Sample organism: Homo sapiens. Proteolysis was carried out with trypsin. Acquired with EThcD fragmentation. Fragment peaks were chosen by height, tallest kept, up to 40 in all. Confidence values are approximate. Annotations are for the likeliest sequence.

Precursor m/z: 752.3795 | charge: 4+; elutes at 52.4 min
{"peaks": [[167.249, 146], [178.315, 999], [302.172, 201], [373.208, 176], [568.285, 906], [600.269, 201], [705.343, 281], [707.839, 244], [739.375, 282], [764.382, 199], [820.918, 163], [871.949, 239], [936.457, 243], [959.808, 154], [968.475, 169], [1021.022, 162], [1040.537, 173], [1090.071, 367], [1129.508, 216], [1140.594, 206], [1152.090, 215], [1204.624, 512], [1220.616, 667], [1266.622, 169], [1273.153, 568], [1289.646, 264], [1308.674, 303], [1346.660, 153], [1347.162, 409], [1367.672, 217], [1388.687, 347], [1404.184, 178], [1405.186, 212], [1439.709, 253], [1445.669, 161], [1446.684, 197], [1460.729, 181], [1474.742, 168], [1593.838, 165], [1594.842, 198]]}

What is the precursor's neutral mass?
3005.489 Da, which is the difference m/z − 1.00728 multiplied by 4.

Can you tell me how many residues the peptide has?
Its length is 27 residues.

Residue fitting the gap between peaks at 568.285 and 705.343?
Gap of 137.058 observed, consistent with residue mass 137.059 for histidine (H).

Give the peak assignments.
z5+: 600.269
z13++: 707.839
z14++ +L: 764.382
z15++ +L: 820.918
z19++: 1021.022
z21++ +VY: 1152.090
z22++ +H: 1220.616
z24++ +DH: 1346.660
c5+: 568.285
c6+ +H: 705.343
c11+: 1266.622
c12+ +T: 1367.672
c14+ +LL: 1593.838
c18++: 1040.537
c19++ +V: 1090.071
c20++ +T: 1140.594
c22++ +AG: 1204.624
c23++ +H: 1273.153
c24++ +A: 1308.674
c25++ +C(cam): 1388.687
c26+++ +T: 959.808
z24++ 13C: 1347.162
c14+ 13C: 1594.842

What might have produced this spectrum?
- ALNDHHVYLEGTLLKPNM(ox)VTAGHAC(cam)TK (near certain, 99%)

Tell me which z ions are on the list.
z5, z13, z14, z15, z19, z21, z22 and z24.

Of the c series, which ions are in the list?
c5, c6, c11, c12, c14, c18, c19, c20, c22, c23, c24, c25 and c26.